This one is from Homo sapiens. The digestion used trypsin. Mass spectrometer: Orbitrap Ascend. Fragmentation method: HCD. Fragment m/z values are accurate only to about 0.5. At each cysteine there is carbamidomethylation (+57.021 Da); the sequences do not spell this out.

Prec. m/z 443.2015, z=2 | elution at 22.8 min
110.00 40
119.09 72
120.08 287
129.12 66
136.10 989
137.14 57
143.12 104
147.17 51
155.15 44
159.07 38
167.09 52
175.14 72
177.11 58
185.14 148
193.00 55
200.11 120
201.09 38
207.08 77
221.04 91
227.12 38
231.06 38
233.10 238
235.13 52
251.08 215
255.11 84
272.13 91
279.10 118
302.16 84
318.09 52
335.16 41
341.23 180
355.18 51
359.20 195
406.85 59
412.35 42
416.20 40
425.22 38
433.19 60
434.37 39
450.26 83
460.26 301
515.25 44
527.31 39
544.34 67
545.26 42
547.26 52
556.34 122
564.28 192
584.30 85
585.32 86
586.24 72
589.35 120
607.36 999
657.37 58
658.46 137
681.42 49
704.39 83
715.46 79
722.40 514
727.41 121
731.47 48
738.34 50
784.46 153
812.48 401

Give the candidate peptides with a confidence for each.
YDFTSSR(+10) (99%)

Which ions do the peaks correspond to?
m/z 185.14: y1
m/z 272.13: y2
m/z 359.20: y3
m/z 460.26: y4
m/z 607.36: y5
m/z 722.40: y6
m/z 279.10: b2
m/z 527.31: b4
m/z 167.09: y1-H2O
m/z 255.11: y2-NH3
m/z 341.23: y3-H2O
m/z 589.35: y5-H2O
m/z 704.39: y6-H2O
m/z 251.08: a2
m/z 120.08: immonium F

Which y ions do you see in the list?
y1, y2, y3, y4, y5 and y6.